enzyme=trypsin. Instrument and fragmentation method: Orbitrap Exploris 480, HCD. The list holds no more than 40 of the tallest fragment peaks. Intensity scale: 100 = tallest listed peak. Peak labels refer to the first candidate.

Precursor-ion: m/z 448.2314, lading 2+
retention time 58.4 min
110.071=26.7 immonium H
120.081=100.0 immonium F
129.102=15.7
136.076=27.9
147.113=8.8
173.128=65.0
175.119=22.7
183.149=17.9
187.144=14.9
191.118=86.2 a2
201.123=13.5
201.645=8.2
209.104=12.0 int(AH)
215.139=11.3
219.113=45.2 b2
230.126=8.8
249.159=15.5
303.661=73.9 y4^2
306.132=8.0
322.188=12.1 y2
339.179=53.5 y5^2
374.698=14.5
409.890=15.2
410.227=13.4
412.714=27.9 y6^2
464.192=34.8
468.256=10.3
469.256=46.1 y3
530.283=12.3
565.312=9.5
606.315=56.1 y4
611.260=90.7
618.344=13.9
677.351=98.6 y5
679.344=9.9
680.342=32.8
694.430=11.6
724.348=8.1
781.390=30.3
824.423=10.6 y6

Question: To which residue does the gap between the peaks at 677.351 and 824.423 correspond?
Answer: A difference of 147.072 is observed; it matches phenylalanine (F), residue mass 147.068.

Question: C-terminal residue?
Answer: Phenylalanine [F].

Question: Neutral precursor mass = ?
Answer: Mass (neutral) 894.448 Da, computed as (m/z − 1.00728) × 2.

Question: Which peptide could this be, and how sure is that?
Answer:
#1 AFAHFRF (secure, 99%)